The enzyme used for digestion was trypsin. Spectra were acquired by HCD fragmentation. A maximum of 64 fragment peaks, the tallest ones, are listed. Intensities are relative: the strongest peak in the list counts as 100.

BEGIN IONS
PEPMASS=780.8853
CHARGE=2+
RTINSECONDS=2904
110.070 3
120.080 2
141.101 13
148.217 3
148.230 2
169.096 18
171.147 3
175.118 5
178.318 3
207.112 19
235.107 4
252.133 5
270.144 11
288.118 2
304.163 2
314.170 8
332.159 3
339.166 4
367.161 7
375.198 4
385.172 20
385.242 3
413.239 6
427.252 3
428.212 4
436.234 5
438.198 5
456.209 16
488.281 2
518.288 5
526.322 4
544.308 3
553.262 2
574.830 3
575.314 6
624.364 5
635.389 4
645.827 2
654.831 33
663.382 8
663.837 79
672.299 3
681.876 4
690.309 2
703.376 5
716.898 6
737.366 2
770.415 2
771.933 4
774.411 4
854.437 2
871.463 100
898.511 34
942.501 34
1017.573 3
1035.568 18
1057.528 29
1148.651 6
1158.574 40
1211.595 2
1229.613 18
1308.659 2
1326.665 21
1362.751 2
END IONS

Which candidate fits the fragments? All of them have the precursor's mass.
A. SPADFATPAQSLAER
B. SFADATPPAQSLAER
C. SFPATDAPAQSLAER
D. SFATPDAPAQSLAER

C, namely SFPATDAPAQSLAER. The b and y ion matches total 11 for A, 14 for B, 19 for C and 16 for D.

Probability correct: 99%
Peak annotations: 120.080 (imm F), 141.101 (internal PA-CO), 169.096 (internal PA), 175.118 (y1), 207.112 (a2), 235.107 (b2), 252.133 (internal PAT-H2O), 270.144 (internal PAT), 288.118 (internal ATD), 304.163 (y2), 314.170 (internal LAE), 332.159 (b3), 375.198 (y3), 385.172 (internal PATD), 436.234 (y8^2), 456.209 (internal PATDA), 488.281 (y4), 553.262 (internal PATDAP), 575.314 (y5), 654.831 (y13-H2O^2), 663.837 (y13^2), 672.299 (b7-H2O), 690.309 (b7), 703.376 (y6), 737.366 (y14^2), 774.411 (y7), 854.437 (y8-NH3), 871.463 (y8), 942.501 (y9), 1057.528 (y10), 1158.574 (y11), 1211.595 (y12-H2O), 1229.613 (y12), 1308.659 (y13-H2O), 1326.665 (y13)